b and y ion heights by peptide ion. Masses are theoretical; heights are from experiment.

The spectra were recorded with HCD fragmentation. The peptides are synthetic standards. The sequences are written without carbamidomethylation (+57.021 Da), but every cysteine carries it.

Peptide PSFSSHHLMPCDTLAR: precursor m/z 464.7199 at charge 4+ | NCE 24
175.1190 : 90 = y1
180.1237 : 40 = y3²⁺
185.0921 : 50 = b2
230.6475 : 60 = y4²⁺
246.1561 : 360 = y2
359.2401 : 629 = y3
390.6748 : 160 = b7²⁺
416.7027 : 260 = y7²⁺
419.1925 : 20 = b4
427.8549 : 20 = b11³⁺
447.2169 : 649 = b8²⁺
460.2878 : 470 = y4
466.1973 : 60 = b12³⁺
499.8798 : 100 = b13³⁺
512.7371 : 999 = b9²⁺
561.2635 : 120 = b10²⁺
575.3148 : 599 = y5
641.2788 : 110 = b11²⁺
643.2834 : 50 = b6
698.7923 : 250 = b12²⁺
735.3454 : 60 = y6
749.3161 : 60 = b13²⁺
780.3423 : 50 = b7
832.3982 : 70 = y7
893.4265 : 60 = b8
1024.4669 : 180 = b9

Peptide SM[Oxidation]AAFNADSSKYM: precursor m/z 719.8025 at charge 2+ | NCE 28
150.0583 : 140 = y1
235.0747 : 899 = b2
306.1118 : 999 = b3
313.1216 : 380 = y2
377.1489 : 599 = b4
441.2166 : 180 = y3
458.1975 : 90 = y8²⁺
524.2173 : 180 = b5
528.2487 : 120 = y4
615.2807 : 200 = y5
638.2603 : 40 = b6
709.2974 : 100 = b7
730.3076 : 190 = y6
801.3447 : 220 = y7
824.3243 : 60 = b8
915.3876 : 420 = y8
998.3884 : 60 = b10
1062.4561 : 629 = y9
1126.4834 : 70 = b11
1133.4932 : 470 = y10
1204.5303 : 689 = y11
1289.5466 : 50 = b12

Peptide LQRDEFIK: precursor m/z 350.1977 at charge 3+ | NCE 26
147.1128 : 290 = y1
257.1426 : 20 = b4²⁺
260.1969 : 90 = y2
395.1981 : 20 = b6²⁺
404.2216 : 190 = y6²⁺
407.2653 : 60 = y3
468.2509 : 999 = y7²⁺
513.2780 : 10 = b4
536.3079 : 40 = y4
642.3206 : 50 = b5
651.3348 : 20 = y5
789.3890 : 300 = b6

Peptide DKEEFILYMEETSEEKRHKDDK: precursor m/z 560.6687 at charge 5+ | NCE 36
147.1128 : 659 = y1
187.0895 : 20 = b3²⁺
189.0870 : 50 = y3²⁺
244.1292 : 160 = b2
262.1397 : 500 = y2
325.1450 : 30 = b5²⁺
373.1718 : 110 = b3
377.1667 : 170 = y3
381.6871 : 30 = b6²⁺
399.7145 : 20 = y6²⁺
438.2291 : 20 = b7²⁺
458.2320 : 30 = y11³⁺
463.7620 : 80 = y7²⁺
501.2462 : 30 = y12³⁺
502.2144 : 240 = b4
505.2617 : 80 = y4
519.7607 : 20 = b8²⁺
528.2833 : 130 = y8²⁺
544.2604 : 60 = y13³⁺
587.9406 : 170 = y14³⁺
592.8046 : 80 = y9²⁺
636.3206 : 270 = y10²⁺
642.3206 : 170 = y5
649.2828 : 669 = b5
686.8444 : 420 = y11²⁺
751.3657 : 549 = y12²⁺
762.3668 : 490 = b6
808.3635 : 170 = b13²⁺
815.8870 : 999 = y13²⁺
872.8848 : 110 = b14²⁺
875.4509 : 130 = b7
881.4072 : 549 = y14²⁺
926.5167 : 50 = y7
962.9389 : 120 = y15²⁺
1055.5592 : 30 = y8

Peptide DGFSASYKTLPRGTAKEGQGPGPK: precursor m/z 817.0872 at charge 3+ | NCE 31
320.1241 : 250 = b3
407.1561 : 125 = b4
690.3731 : 375 = y14²⁺
746.9152 : 250 = y15²⁺
797.4390 : 749 = y16²⁺
861.4865 : 749 = y17²⁺
943.0181 : 624 = y18²⁺
986.5342 : 999 = y19²⁺
1022.0527 : 500 = y20²⁺
1065.5687 : 874 = y21²⁺

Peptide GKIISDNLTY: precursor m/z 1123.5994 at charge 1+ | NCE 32
186.1237 : 919 = b2
283.1288 : 120 = y2
299.2078 : 999 = b3
412.2918 : 699 = b4
499.3239 : 250 = b5
614.3508 : 639 = b6
728.3937 : 669 = b7
825.3989 : 60 = y7
841.4778 : 699 = b8
942.5255 : 300 = b9

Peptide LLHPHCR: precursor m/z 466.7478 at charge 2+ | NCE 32
175.1190 : 50 = y1
227.1754 : 20 = b2
285.1343 : 110 = y4²⁺
335.1496 : 40 = y2
353.6637 : 250 = y5²⁺
364.2343 : 240 = b3
410.2057 : 20 = y6²⁺
472.2085 : 100 = y3
569.2613 : 999 = y4
706.3202 : 150 = y5
819.4042 : 10 = y6

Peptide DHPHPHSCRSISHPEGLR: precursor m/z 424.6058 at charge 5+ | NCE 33
175.1190 : 226 = y1
253.0931 : 854 = b2
286.1635 : 999 = y5²⁺
345.2245 : 725 = y3
350.1459 : 97 = b3
354.6930 : 32 = y6²⁺
466.9017 : 97 = y12³⁺
474.2671 : 886 = y4
487.2048 : 129 = b4
512.5880 : 338 = y13³⁺
544.9390 : 306 = y14³⁺
571.3198 : 725 = y5
656.3329 : 48 = y11²⁺
699.8489 : 306 = y12²⁺
706.3178 : 16 = b12²⁺
708.3787 : 48 = y6
768.3784 : 129 = y13²⁺
795.4108 : 32 = y7
816.9048 : 32 = y14²⁺